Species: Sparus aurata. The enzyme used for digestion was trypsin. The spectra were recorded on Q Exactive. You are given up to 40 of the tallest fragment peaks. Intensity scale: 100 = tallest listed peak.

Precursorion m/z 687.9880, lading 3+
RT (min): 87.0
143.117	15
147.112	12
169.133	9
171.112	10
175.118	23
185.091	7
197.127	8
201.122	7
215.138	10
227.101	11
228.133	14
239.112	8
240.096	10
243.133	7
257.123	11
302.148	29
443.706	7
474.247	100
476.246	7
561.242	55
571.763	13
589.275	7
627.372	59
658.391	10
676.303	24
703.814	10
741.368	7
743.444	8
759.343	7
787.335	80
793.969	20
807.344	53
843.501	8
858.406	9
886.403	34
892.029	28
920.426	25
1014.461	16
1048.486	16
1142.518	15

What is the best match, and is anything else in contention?
- RAMSDPEVQQIMSDPAMR (confident, 99%)

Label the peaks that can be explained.
175.118: y1, 227.101: int PE, 228.133: int VQ, 257.123: int QQ, 443.706: b8 2+, 474.247: y4, 561.242: b5, 571.763: b10 2+, 589.275: y5, 676.303: y6, 759.343: a7, 787.335: b7, 807.344: y7, 858.406: a8, 886.403: b8, 920.426: y8, 1014.461: b9, 1048.486: y9, 1142.518: b10

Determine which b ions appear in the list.
b5, b7, b8, b9 and b10.

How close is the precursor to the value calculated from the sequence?
From the calculated m/z, 687.9887, an error of -1.0 ppm follows.

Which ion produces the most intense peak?
The signal at m/z 474.247 corresponds to y4, namely the last 4 residues (PAMR), charge 1+.